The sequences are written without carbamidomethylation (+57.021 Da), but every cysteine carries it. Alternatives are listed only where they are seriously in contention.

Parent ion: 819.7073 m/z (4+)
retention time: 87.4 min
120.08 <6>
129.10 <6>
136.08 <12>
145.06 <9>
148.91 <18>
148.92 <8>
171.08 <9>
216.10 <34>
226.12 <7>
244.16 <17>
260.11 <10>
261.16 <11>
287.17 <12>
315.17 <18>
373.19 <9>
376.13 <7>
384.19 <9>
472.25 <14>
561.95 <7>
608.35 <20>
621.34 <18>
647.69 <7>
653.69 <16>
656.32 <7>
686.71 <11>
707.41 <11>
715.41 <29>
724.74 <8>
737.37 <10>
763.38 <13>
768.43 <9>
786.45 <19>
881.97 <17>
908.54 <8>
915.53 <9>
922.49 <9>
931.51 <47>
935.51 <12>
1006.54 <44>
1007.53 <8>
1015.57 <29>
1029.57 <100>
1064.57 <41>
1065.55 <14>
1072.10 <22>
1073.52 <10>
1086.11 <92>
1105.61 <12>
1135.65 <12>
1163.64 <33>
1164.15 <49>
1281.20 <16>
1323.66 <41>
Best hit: EVAVHTEK[Trimethyl]LVDRDVEVPVLVGYAPQFVPK - very low, 30%
Observed mass: 3274.800 Da
Identified fragments: [(1029.57, "b18^2"), (1086.11, "b19^2"), (1164.15, "b21^2"), (931.51, "b16^2"), (1006.54, "y9"), (1064.57, "y19^2"), (715.41, "y6"), (786.45, "y7"), (621.34, "b16^3"), (881.97, "b15^2"), (244.16, "y2"), (1281.20, "b23^2"), (653.69, "b17^3"), (1105.61, "y10"), (1135.65, "b20^2"), (136.08, "imm. Y"), (686.71, "b18^3"), (373.19, "int PQF"), (922.49, "b16-18^2"), (226.12, "int PQ"), (129.10, "y1-18"), (120.08, "imm. F")]

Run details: The sample material stems from Toxoplasma gondii ME49. Conditions of this sample: strain: ME49; extract: in-gel tryptic digest. Protease for the digest: trypsin. Spectrometer: Orbitrap Eclipse.